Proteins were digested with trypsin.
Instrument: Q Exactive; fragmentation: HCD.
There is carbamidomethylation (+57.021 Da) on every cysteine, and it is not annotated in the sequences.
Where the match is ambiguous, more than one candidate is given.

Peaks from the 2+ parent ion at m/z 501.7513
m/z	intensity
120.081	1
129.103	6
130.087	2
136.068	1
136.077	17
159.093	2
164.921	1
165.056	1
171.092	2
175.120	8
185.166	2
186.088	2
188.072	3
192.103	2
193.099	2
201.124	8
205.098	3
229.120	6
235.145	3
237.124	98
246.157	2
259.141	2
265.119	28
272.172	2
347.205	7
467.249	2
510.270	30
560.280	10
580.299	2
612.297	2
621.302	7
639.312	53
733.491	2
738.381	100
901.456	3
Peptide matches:
  TYVEYATR (90%)
PTMs: none | Formula: C45H67N11O15 | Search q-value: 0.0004 | Neutral mass: 1001.488 Da | Stretches of unproven order: T1-Y2, A6-T7
Peak labels: 175.120 y1 | 347.205 y3 | 510.270 y4 | 639.312 y5 | 738.381 y6 | 265.119 b2 | 259.141 y2-NH3 | 621.302 y5-H2O | 237.124 a2 | 201.124 int. VE-CO | 229.120 int. VE | 136.077 imm Y